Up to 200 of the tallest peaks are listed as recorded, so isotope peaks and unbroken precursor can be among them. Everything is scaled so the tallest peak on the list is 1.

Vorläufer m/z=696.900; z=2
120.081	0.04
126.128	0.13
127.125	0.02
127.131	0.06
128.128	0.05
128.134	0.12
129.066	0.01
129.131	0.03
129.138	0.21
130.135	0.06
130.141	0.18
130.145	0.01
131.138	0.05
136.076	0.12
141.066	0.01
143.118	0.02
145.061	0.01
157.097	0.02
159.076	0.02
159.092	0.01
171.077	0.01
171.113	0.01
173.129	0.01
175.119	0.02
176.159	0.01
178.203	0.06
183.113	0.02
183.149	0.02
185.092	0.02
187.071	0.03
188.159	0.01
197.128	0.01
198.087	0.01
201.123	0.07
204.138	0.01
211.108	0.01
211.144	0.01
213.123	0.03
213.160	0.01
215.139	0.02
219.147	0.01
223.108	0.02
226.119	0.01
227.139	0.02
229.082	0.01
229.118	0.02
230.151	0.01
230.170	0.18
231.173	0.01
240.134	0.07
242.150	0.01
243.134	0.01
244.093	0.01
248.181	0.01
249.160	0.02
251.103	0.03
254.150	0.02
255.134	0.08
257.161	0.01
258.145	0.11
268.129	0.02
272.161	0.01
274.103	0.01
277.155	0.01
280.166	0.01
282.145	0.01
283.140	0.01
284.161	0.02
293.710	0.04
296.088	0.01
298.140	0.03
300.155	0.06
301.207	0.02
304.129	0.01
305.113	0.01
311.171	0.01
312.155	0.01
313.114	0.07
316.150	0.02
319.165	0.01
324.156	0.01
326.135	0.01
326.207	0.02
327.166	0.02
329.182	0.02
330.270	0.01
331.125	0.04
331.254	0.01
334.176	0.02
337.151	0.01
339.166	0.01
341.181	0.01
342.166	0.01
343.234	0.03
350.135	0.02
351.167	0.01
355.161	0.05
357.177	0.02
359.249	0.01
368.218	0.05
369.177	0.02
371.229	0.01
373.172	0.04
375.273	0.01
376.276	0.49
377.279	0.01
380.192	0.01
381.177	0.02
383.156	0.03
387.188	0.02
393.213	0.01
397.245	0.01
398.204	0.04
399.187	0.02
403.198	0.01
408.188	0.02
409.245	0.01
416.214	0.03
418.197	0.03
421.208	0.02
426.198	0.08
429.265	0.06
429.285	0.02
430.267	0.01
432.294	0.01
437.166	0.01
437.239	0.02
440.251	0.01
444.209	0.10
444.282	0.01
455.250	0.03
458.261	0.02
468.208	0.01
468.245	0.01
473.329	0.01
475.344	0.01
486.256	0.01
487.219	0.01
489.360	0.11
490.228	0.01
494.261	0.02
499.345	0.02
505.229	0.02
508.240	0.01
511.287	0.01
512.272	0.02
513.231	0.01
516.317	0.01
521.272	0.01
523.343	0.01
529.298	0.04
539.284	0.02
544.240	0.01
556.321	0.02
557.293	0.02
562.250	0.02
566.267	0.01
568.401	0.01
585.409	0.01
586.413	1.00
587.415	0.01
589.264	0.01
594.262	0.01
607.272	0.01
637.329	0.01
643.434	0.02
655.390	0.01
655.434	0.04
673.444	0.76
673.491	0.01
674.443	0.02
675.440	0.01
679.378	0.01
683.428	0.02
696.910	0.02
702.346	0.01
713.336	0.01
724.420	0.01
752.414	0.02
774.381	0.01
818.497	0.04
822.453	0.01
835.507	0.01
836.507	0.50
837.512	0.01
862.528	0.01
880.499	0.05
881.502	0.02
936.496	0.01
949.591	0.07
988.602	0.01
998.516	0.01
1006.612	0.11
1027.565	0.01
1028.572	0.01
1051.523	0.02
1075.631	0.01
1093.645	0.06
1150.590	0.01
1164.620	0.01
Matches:
* ADLSGLYSPIK(tmt), 99%
Molecular formula: C61[13C]4H106N13[15N]O19; Protein: Apolipoprotein B-100 (Apob, E9Q414); Protein positions: 2014-2024; Species: Mus musculus
Fragment annotation:
  586.413 y3
  673.444 y4
  836.507 y5
  376.276 y1
  129.138 reporter ion
  130.141 reporter ion
  230.170 cleaved tag
  126.128 reporter ion
  136.076 imm Y
  128.134 reporter ion
  1006.612 y7
  489.360 y2
  258.145 LSG internal
  444.209 b5
  426.198 b5-H2O
  201.123 LS internal
  240.134 LSG-H2O internal
  949.591 y6
  300.155 b3
  1093.645 y8
  130.135 reporter ion
  127.131 reporter ion
  128.128 reporter ion
  131.138 reporter ion
  818.497 y5-H2O
  373.172 DLSG internal
  529.298 a6
  655.434 y4-H2O
  251.103 YS internal
  187.071 b2
  416.214 a5
  129.131 reporter ion
  298.140 DLS-H2O internal
  557.293 b6
  316.150 DLS internal
  183.149 PI-CO internal
  229.118 DL internal
  223.108 YS-CO internal
  249.160 LY-CO internal
  369.177 b4-H2O
  143.118 GL-CO internal
  127.125 reporter ion
  539.284 b6-H2O
  185.092 SP internal
  387.188 b4
  183.113 LS-H2O internal
  421.208 SGLY internal
  159.076 a2
  157.097 SP-CO internal
  334.176 GLY internal
  674.443 y4+i
  171.113 GL internal
  359.249 y1-NH3
  277.155 LY internal
  837.512 y5+i
  568.401 y3-H2O
  371.229 LSGL internal
  272.161 a3
  1075.631 y8-H2O
  282.145 b3-H2O
  145.061 SG internal
  988.602 y7-H2O
  377.279 y1+i
  587.415 y3+i
  702.346 b7-H2O
  173.129 LS-CO internal
  130.145 reporter ion
  211.144 PI internal
  231.173 cleaved tag+i

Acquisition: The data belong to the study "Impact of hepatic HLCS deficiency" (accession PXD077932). The sample analysed here came from Mus musculus. Digestion of the proteins employed trypsin. The peptide ions were fragmented by HCD; the mass spectrometer was Orbitrap Fusion Lumos.